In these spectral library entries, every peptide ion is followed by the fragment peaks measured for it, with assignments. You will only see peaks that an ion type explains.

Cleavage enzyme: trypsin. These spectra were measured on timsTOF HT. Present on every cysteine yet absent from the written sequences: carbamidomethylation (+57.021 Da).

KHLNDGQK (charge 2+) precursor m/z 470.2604
	[248.1492,2] b(2)-H2O+
	[266.1630,2] b(2)+
	[287.0987,2] int. NDG
	[332.1914,5] y(3)+
	[361.2362,2] b(3)-H2O+
	[379.2428,3] b(3)+
	[397.6921,3] y(7)-NH3++
	[447.2200,3] y(4)+
	[461.2500,9] precursor-H2O++
	[461.7469,13] precursor-NH3++
	[480.2180,4] int. HLND
	[544.2448,2] y(5)-NH3+
	[561.2625,10] y(5)+
	[590.2969,2] b(5)-H2O+
	[608.3232,3] b(5)+
	[647.3168,2] b(6)-H2O+
	[657.3204,3] y(6)-NH3+
	[674.3484,37] y(6)+
	[776.3694,4] b(7)-NH3+
	[793.3907,8] b(7)+
	[794.3784,3] y(7)-NH3+
	[811.4075,59] y(7)+
	[939.5059,100] precursor+
P(correct): 0.90

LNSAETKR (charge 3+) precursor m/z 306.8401
	[258.1537,7] y(4)-H2O++
	[286.1843,9] y(2)-NH3+
	[303.2117,4] y(2)+
	[346.1934,8] y(6)++
	[387.2357,10] y(3)-NH3+
	[394.2113,4] y(7)-H2O++
	[404.2644,46] y(3)+
	[515.2928,23] y(4)-H2O+
	[533.3060,100] y(4)+
	[586.3355,5] y(5)-H2O+
	[604.3409,7] y(5)+
	[691.3726,50] y(6)+
	[788.3976,21] y(7)-NH3+
P(correct): 0.99

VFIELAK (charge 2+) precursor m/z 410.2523
	[218.1495,3] y(2)+
	[219.1492,5] a(2)+
	[331.2332,16] y(3)+
	[356.2180,7] int. IEL
	[390.2023,14] int. FIE
	[442.2667,8] y(4)-H2O+
	[460.2772,29] y(4)+
	[503.2881,5] int. FIEL
	[573.3612,100] y(5)+
	[720.4304,93] y(6)+
P(correct): 0.99

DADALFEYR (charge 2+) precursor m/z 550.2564
	[302.0998,32] b(3)+
	[321.1570,3] y(2)-NH3+
	[338.1818,17] y(2)+
	[373.1353,22] b(4)+
	[467.2251,18] y(3)+
	[486.2227,9] b(5)+
	[596.2814,3] y(4)-H2O+
	[614.2958,100] y(4)+
	[727.3782,51] y(5)+
	[798.4110,37] y(6)+
	[913.4401,52] y(7)+
P(correct): 0.99

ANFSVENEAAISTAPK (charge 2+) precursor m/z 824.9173
	[315.2027,18] y(3)+
	[333.1562,17] b(3)+
	[402.1758,28] b(4)-H2O+
	[420.1889,16] b(4)+
	[491.2603,23] a(5)+
	[501.2466,78] b(5)-H2O+
	[503.2791,100] y(5)+
	[519.2566,41] b(5)+
	[616.3662,23] y(6)+
	[687.3980,36] y(7)+
	[758.4400,45] y(8)+
	[887.4774,17] y(9)+
	[891.3786,18] b(8)+
	[962.4181,17] b(9)+
	[1001.5223,61] y(10)+
	[1130.5718,82] y(11)+
	[1229.6442,15] y(12)+
	[1463.7361,98] y(14)+
P(correct): 0.99